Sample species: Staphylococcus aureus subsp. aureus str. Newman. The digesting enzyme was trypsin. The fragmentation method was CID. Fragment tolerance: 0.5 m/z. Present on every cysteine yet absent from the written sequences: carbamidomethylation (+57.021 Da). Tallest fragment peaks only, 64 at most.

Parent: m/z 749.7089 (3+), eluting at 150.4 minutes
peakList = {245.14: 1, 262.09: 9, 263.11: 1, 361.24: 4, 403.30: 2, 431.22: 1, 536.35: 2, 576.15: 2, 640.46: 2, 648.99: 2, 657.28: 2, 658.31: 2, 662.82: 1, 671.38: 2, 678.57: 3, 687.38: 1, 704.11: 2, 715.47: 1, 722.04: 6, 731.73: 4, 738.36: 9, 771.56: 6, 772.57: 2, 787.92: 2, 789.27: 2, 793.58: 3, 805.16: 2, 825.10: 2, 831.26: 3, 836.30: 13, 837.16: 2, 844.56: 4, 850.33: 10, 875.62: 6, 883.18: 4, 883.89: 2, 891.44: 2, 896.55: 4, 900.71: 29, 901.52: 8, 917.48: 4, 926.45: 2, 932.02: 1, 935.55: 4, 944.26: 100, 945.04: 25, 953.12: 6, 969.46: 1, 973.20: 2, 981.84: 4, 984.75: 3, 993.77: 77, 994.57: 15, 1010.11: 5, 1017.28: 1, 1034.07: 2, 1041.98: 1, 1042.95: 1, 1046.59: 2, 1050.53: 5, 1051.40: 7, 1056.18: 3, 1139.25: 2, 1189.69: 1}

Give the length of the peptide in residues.
It has 18 residues.

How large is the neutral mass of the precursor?
By the relation M = (m/z − 1.00728) × 3, M is 2246.105 Da.

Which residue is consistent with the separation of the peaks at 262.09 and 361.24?
With a residue mass of 99.07, valine (V) matches the gap of 99.15.

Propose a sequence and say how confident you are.
FNVSEEVYEIFQNTMLKR
Certainty: very high, 99%

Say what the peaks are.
{"b2": 262.09, "b3": 361.24, "y11^2": 722.04, "y12^2": 771.56, "y13^2": 836.30, "y14^2": 900.71, "y15^2": 944.26, "y16^2": 993.77, "y17^2": 1050.53}

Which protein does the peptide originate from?
Transketolase (tkt, P66962), residues 285 to 302.

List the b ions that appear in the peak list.
b2 and b3.